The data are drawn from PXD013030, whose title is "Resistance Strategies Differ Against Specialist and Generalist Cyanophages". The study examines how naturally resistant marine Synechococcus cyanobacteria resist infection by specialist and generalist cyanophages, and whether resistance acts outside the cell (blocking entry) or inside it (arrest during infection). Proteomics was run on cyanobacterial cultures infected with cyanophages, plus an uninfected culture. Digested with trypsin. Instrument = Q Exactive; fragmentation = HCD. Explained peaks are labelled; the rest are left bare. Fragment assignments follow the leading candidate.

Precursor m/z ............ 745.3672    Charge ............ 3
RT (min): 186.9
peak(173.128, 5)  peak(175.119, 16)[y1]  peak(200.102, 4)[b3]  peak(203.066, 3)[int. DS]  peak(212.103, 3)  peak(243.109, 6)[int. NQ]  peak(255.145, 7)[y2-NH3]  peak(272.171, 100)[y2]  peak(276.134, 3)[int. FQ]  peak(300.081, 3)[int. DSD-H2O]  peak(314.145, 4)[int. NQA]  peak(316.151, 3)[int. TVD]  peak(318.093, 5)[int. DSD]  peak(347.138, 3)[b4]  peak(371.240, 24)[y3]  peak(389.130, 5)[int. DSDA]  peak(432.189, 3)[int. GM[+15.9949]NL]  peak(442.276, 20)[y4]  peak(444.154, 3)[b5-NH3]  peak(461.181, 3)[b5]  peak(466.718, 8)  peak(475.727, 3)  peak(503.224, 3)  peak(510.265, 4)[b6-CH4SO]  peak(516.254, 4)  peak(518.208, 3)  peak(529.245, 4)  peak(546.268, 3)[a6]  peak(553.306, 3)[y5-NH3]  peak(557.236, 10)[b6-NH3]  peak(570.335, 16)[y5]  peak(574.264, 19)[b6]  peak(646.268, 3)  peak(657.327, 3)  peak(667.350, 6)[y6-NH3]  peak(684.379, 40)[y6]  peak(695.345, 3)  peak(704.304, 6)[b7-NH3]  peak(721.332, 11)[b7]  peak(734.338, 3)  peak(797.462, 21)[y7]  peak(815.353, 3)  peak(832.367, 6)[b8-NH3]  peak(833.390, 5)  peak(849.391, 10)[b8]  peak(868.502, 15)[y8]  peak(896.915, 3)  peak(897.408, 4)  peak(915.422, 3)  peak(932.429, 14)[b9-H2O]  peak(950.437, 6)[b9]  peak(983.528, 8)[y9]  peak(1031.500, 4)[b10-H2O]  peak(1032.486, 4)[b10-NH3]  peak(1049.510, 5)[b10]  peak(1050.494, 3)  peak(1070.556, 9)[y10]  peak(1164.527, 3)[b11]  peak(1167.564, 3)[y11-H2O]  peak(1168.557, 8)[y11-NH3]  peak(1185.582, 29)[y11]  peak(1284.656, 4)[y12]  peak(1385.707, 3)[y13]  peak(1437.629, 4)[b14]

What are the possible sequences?
AAGM[+15.9949]NLFQTVDSDALNQAVPR [0.99]

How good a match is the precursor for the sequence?
The m/z calculates to 745.3672, so the error is 0.0 ppm.

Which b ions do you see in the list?
b3, b4, b5, b6, b7, b8, b9, b10, b11 and b14.

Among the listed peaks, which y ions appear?
y1, y2, y3, y4, y5, y6, y7, y8, y9, y10, y11, y12 and y13.